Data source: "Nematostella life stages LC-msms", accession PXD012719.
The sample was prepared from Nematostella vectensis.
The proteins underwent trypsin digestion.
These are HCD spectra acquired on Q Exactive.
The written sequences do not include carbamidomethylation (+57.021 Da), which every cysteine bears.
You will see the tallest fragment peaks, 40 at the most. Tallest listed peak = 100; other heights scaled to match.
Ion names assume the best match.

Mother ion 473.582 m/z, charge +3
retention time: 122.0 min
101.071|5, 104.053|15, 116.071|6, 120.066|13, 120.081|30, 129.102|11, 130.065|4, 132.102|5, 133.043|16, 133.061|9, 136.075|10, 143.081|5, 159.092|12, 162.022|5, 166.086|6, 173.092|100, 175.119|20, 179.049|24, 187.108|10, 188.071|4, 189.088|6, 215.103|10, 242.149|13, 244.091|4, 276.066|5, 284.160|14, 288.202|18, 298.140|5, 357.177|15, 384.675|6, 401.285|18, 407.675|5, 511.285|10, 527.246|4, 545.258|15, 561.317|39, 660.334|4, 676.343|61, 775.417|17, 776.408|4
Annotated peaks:
y1	175.12
y2	288.20
y3	401.29
y4	561.32
y5	676.34
y6	775.42
b2	189.09
b5	545.26
b3-H2O	284.16
b5-H2O	527.25
int(LQD)	357.18
imm Q	101.07
imm C(cam)	133.04
Sequences that fit:
* STLQDVVDCIIR (confidence 0.99)
Mods: only the fixed ones | Chemical formula: C59H103N17O21S | Matched intensity: 42% | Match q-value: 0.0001 | Taxon: Nematostella vectensis